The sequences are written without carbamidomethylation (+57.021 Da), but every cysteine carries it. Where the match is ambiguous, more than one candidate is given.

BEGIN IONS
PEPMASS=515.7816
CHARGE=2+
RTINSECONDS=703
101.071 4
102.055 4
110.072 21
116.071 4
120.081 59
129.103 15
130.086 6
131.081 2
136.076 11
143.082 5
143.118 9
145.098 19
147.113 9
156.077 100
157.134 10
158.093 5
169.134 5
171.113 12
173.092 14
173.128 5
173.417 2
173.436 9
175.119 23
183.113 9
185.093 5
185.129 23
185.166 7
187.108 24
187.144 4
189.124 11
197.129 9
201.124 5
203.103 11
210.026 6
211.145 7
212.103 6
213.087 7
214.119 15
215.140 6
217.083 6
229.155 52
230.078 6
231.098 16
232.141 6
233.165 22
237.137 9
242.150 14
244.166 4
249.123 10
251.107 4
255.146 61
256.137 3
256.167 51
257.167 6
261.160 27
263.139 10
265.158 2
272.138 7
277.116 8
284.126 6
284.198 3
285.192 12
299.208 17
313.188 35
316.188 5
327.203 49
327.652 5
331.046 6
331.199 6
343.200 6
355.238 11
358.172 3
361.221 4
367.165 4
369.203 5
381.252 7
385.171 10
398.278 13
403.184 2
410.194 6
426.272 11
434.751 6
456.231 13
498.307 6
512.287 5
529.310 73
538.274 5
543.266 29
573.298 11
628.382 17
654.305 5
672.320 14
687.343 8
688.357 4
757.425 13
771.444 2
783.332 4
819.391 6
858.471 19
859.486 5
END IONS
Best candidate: TATEVPSAVR
Estimated confidence: firm, 99%
PTMs: none; Calculated mass: 1029.5455 Da; Precursor mass error: +3.1 ppm; Matched intensity: 16%; Measured neutral mass: 1029.549 Da; Order taken from the database: T1-A2, P6-V9
Assignments: 102.055 (imm E); 145.098 (a2); 158.093 (y1-NH3); 173.092 (b2); 175.119 (y1); 265.158 (y5^2+); 385.171 (b4-H2O); 403.184 (b4); 512.287 (y5-NH3); 529.310 (y5); 628.382 (y6); 757.425 (y7); 858.471 (y8)

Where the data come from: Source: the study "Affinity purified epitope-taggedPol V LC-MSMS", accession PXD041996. The analysed material came from Arabidopsis thaliana. Conditions of this sample: strain: T87 cell line; material: cultured cells; genotype: stably expressing 3xFLAG-10xHis-NRPE1 and GFP; extract: anti-FLAG affinity purified Pol V complex; medium: JPL3 medium. Digestion of the proteins employed trypsin. Precursors were fragmented using HCD; instrument: Q Exactive.